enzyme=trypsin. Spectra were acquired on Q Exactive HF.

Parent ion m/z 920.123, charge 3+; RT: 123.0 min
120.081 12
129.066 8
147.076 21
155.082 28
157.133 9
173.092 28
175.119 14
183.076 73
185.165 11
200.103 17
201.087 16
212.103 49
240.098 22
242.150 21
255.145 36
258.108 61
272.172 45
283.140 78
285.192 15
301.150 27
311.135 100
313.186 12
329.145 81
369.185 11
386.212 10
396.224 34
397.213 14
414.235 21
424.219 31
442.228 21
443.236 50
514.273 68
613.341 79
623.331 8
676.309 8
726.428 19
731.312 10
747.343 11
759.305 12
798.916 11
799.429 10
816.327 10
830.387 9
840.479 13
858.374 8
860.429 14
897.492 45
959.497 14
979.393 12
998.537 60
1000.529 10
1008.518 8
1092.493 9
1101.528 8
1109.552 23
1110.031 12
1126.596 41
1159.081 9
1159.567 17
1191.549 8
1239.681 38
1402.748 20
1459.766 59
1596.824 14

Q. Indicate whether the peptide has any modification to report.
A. None to report.

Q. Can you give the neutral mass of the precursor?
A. That works out to 2757.347 Da: (m/z − 1.00728) × 3.

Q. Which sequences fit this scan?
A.
- EAGAIVSDFTGNHGYLQTGNIVAGNPR | 0.99

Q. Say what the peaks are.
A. 120.081 [imm F], 173.092 [a2], 175.119 [y1], 183.076 [b2-H2O], 200.103 [internal-AGA], 201.087 [b2], 212.103 [internal-NP], 240.098 [b3-H2O], 242.150 [internal-LQ], 255.145 [y2-NH3], 258.108 [b3], 272.172 [y2], 301.150 [a4], 311.135 [b4-H2O], 313.186 [internal-AGAI], 329.145 [b4], 369.185 [y3-NH3], 386.212 [y3], 414.235 [a5], 424.219 [b5-H2O], 442.228 [b5], 443.236 [y4], 514.273 [y5], 613.341 [y6], 726.428 [y7], 798.916 [y15++], 897.492 [y9], 998.537 [y10], 1126.596 [y11], 1239.681 [y12], 1402.748 [y13], 1459.766 [y14], 1596.824 [y15]
Probable co-eluting peptide: AGEM(ox)DFDVVIASPDAMR, 2+, precursor 920.42. Ions: 129.066 [b2], 676.309 [y6], 747.343 [y7], 860.429 [y8], 959.497 [y9]